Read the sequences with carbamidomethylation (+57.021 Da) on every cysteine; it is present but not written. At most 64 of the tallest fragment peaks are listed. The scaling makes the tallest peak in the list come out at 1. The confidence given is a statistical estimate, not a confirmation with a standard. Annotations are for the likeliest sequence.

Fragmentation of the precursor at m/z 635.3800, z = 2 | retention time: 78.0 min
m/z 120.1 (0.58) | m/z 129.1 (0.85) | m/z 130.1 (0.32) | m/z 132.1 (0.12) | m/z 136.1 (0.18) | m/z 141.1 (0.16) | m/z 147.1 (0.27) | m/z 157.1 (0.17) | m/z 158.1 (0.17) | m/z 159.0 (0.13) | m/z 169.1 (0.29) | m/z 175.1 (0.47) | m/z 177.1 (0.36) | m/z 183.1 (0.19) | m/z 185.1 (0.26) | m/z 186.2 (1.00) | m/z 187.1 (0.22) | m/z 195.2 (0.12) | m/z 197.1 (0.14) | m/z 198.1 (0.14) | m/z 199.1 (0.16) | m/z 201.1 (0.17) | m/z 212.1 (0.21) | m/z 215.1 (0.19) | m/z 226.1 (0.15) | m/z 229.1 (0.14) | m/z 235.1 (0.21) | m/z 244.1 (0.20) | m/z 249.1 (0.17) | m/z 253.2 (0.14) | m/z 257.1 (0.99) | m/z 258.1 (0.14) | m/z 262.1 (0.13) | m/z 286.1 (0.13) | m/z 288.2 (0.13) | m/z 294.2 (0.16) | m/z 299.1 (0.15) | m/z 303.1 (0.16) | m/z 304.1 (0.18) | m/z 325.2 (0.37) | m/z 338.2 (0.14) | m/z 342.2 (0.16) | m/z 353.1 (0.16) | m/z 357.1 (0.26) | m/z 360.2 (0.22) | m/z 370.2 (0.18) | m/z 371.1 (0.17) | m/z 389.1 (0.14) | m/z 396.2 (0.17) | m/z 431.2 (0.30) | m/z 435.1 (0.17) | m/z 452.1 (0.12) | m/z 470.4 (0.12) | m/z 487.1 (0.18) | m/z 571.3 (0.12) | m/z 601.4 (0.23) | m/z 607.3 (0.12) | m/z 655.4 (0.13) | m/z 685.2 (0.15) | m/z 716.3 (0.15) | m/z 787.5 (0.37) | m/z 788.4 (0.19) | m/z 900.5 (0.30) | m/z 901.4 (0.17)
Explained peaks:
| m/z | ion |
|---|---|
| 147.1 | y1 +K |
| 303.1 | y3 +GV |
| 431.2 | y4 +K |
| 601.4 | y6 +GL |
| 787.5 | y8 +AD |
| 900.5 | y9 +L |
| 186.2 | b2 +AN |
| 257.1 | b3 +A |
| 370.2 | b4 +L |
| 129.1 | y1-H2O |
| 286.1 | y3-NH3 |
| 169.1 | b2-NH3 |
| 353.1 | b4-NH3 |
| 342.2 | a4 |
| 229.1 | a3 or y2-NH3 |
| 788.4 | y8 13C |
| 901.4 | y9 13C |
Call: ANALLADGLKGVK
Est. probability: 99%
Modifications: none | Elemental formula: C56H100N16O17 | Protein: Phosphoglucomutase (pgm, P36938) | Residues: 177-189 | Species: Escherichia coli | Neutral mass: 1268.745 Da

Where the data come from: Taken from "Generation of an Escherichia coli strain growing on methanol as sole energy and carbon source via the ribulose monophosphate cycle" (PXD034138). The sample was sourced from Escherichia coli. The proteins were cleaved with trypsin. Spectra were acquired on Orbitrap Fusion Lumos. Low-resolution MS/MS; allow 0.5 m/z on fragment masses.